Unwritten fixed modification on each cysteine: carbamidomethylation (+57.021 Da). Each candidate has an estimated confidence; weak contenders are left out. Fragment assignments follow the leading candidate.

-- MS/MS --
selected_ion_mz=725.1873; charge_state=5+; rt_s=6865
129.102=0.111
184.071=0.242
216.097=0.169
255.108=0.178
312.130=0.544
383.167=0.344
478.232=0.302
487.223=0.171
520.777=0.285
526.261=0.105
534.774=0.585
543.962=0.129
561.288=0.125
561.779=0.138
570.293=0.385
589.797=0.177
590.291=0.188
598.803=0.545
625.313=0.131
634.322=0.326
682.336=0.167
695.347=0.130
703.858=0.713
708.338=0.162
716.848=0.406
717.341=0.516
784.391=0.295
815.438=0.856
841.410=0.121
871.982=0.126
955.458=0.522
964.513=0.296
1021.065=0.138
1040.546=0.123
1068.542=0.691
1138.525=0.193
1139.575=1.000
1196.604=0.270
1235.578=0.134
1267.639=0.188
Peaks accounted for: 815.438 -> y13++, 543.962 -> y13+++, 871.982 -> y14++ +L, 964.513 -> y16++ +NA, 1021.065 -> y17++ +L, 216.097 -> b2 +TN, 487.223 -> b4 +DR, 784.391 -> b7 +PSI, 841.410 -> b8 +G, 955.458 -> b9 +N, 478.232 -> b9++, 1068.542 -> b10 +L, 534.774 -> b10++, 1139.575 -> b11 +A, 570.293 -> b11++, 1196.604 -> b12 +G, 598.803 -> b12++, 1267.639 -> b13 +A, 634.322 -> b13++, 526.261 -> b10-NH3++, 561.288 -> b11-H2O++, 561.779 -> b11-NH3++, 589.797 -> b12-H2O++, 590.291 -> b12-NH3++, 625.313 -> b13-H2O++, 682.336 -> b14-H2O++, 1040.546 -> a10
Candidate: TNDRPSIGNLAGANSLLNALPEEVIQQTFNLRR
Estimated confidence: highly likely
Mods: none | Chemical formula: C155H257N49O51 | Theoretical neutral mass: 3620.9023 Da | Precursor mass error: -0.6 ppm | Share of listed intensity explained: 68% | Bond coverage: 13 of 32 | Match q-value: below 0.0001 | Precursor neutral mass: 3620.900 Da | Residues whose order the peaks leave open: T1-N2, D3-R4, P5-I7, N14-L16, N18-A19, P21-R33

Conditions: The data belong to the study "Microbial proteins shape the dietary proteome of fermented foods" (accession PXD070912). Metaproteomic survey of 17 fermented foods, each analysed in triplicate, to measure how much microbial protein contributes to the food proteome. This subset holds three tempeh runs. Conditions of this sample: material: tempeh; extract: SDS lysate, S-Trap tryptic peptides. enzyme=trypsin. Mass spectrometer: Orbitrap Exploris 480. Fragmentation method: HCD.